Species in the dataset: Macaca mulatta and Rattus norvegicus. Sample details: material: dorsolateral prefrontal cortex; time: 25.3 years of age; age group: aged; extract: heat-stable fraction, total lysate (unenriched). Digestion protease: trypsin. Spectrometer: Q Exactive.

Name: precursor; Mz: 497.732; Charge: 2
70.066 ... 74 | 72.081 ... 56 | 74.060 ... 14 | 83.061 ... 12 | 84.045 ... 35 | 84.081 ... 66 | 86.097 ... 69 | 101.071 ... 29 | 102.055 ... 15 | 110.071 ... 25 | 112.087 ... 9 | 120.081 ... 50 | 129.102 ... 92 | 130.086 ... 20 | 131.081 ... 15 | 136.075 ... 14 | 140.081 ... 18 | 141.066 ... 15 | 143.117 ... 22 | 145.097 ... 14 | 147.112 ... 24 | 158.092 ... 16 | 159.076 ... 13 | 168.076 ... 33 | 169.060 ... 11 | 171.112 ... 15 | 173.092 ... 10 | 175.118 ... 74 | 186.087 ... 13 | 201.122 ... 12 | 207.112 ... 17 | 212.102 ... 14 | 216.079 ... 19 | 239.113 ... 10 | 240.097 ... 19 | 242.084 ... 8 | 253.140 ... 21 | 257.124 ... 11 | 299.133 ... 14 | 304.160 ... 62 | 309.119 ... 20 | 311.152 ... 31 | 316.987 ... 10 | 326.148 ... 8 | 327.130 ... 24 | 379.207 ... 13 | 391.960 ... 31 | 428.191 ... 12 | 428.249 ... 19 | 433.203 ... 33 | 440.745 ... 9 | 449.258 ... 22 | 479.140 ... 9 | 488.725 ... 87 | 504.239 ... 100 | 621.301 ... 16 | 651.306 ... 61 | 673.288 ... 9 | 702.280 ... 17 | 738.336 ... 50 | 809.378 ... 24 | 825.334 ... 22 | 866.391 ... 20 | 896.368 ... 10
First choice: QGASFAEER
Certainty: 99%
Chemical formula: C41H63N13O16
Bonds covered: 8 of 8
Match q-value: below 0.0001
Precursor neutral mass: 993.449 Da
Order not fixed by the main ion series: none
Ions assigned:
70.066 ... 74 <unknown> | 72.081 ... 56 <unknown> | 74.060 ... 14 <unknown> | 83.061 ... 12 <unknown> | 84.045 ... 35 <Imm-E-H2O> | 84.081 ... 66 <unknown> | 86.097 ... 69 <unknown> | 101.071 ... 29 <a1> | 102.055 ... 15 <Imm-E> | 110.071 ... 25 <unknown> | 112.087 ... 9 <Imm-R-NH3> | 120.081 ... 50 <Imm-F> | 129.102 ... 92 <unknown> | 130.086 ... 20 <unknown> | 131.081 ... 15 <internal AS-CO> | 136.075 ... 14 <unknown> | 140.081 ... 18 <unknown> | 141.066 ... 15 <internal AS-H2O> | 143.117 ... 22 <unknown> | 145.097 ... 14 <unknown> | 147.112 ... 24 <unknown> | 158.092 ... 16 <a2> | 159.076 ... 13 <internal AS> | 168.076 ... 33 <b2-H2O> | 169.060 ... 11 <b2-NH3> | 171.112 ... 15 <unknown> | 173.092 ... 10 <unknown> | 175.118 ... 74 <y1> | 186.087 ... 13 <b2> | 201.122 ... 12 <unknown> | 207.112 ... 17 <unknown> | 212.102 ... 14 <unknown> | 216.079 ... 19 <unknown> | 239.113 ... 10 <b3-H2O> | 240.097 ... 19 <b3-NH3> | 242.084 ... 8 <unknown> | 253.140 ... 21 <unknown> | 257.124 ... 11 <b3> | 299.133 ... 14 <unknown> | 304.160 ... 62 <y2> | 309.119 ... 20 <unknown> | 311.152 ... 31 <unknown> | 316.987 ... 10 <unknown> | 326.148 ... 8 <b4-H2O> | 327.130 ... 24 <b4-NH3> | 379.207 ... 13 <unknown> | 391.960 ... 31 <unknown> | 428.191 ... 12 <unknown> | 428.249 ... 19 <unknown> | 433.203 ... 33 <y3> | 440.745 ... 9 <unknown> | 449.258 ... 22 <unknown> | 479.140 ... 9 <unknown> | 488.725 ... 87 <parent-H2O++> | 504.239 ... 100 <y4> | 621.301 ... 16 <unknown> | 651.306 ... 61 <y5> | 673.288 ... 9 <b7-H2O> | 702.280 ... 17 <unknown> | 738.336 ... 50 <y6> | 809.378 ... 24 <y7> | 825.334 ... 22 <unknown> | 866.391 ... 20 <y8> | 896.368 ... 10 <unknown>